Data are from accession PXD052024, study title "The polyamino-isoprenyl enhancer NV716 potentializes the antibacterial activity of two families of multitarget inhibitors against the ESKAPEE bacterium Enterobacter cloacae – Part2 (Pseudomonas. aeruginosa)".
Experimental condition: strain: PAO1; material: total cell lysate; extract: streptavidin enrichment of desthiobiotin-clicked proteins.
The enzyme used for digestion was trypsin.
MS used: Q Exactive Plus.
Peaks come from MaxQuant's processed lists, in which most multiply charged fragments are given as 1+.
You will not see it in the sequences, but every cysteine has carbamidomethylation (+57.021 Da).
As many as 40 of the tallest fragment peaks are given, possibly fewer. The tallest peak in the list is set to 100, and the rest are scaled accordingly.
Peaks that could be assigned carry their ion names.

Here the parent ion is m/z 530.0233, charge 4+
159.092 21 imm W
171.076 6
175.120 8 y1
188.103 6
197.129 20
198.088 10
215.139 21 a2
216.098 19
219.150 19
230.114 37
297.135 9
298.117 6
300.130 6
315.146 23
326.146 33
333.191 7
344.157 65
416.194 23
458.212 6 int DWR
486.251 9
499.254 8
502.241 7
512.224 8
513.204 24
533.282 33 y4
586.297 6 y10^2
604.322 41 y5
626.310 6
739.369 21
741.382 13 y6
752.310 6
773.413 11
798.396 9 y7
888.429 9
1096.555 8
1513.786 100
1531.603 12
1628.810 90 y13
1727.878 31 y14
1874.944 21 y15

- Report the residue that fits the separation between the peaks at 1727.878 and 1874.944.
  Delta = 147.066; match: phenylalanine (F) (residue mass 147.068).

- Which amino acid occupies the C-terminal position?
  Arginine (R)

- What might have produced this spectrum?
    ELFVDWRPYLGHAWTAR: high

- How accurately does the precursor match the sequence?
  Compared with the calculated m/z (530.0233), the error amounts to -0.1 ppm.

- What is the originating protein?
  2-oxoglutarate dehydrogenase E1 component (sucA, A0A0C7CYR7), residues 536 to 552; the same sequence is also encoded elsewhere (other genes: 3).